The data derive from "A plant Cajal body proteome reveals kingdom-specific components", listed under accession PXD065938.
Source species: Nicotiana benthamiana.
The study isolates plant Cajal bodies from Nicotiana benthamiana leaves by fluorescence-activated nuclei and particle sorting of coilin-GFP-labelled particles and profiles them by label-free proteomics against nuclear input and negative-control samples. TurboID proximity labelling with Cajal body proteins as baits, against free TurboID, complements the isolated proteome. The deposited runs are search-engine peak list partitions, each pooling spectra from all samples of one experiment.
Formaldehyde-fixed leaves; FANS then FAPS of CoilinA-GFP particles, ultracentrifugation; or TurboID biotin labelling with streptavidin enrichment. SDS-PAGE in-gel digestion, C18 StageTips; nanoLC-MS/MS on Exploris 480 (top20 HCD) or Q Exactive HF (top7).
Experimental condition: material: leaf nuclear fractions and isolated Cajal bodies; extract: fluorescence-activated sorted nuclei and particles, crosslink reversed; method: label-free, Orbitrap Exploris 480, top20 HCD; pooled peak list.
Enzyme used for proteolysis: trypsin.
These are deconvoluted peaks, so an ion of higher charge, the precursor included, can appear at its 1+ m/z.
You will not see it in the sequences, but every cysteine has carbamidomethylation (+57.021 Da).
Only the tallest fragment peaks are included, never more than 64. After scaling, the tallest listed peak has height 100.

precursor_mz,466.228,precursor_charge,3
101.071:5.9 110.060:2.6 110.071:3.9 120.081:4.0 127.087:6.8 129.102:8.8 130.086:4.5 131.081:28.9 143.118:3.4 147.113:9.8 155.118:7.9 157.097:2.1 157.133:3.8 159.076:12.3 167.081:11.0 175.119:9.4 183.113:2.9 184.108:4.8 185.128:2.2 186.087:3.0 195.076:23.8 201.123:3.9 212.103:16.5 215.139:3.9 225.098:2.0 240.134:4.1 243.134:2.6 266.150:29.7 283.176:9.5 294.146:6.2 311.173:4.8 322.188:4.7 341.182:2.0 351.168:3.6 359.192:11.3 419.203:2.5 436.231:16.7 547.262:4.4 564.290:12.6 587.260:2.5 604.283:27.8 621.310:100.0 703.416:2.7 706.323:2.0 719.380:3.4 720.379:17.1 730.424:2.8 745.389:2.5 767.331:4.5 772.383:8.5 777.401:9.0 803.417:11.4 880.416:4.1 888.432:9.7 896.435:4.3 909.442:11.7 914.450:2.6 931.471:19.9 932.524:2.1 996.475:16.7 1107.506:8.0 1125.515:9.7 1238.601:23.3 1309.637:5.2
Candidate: SALESHGDQLPDK
P(correct): 99%
Calculated mass: 1395.6630 Da | Explained intensity: 28% | Backbone bonds with an ion: 8 of 12 | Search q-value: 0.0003 | Measured neutral mass: 1395.662 Da | Order not shown by the fragments: G7-L10, P11-D12
Fragment matches: 147.113: y1, 359.192: y3, 772.383: y7, 909.442: y8, 996.475: y9, 1125.515: y10, 1238.601: y11, 1309.637: y12, 159.076: b2, 129.102: y1-H2O, 130.086: y1-NH3, 341.182: y3-H2O, 1107.506: y10-H2O, 131.081: a2, 101.071: Q immonium, 110.071: H immonium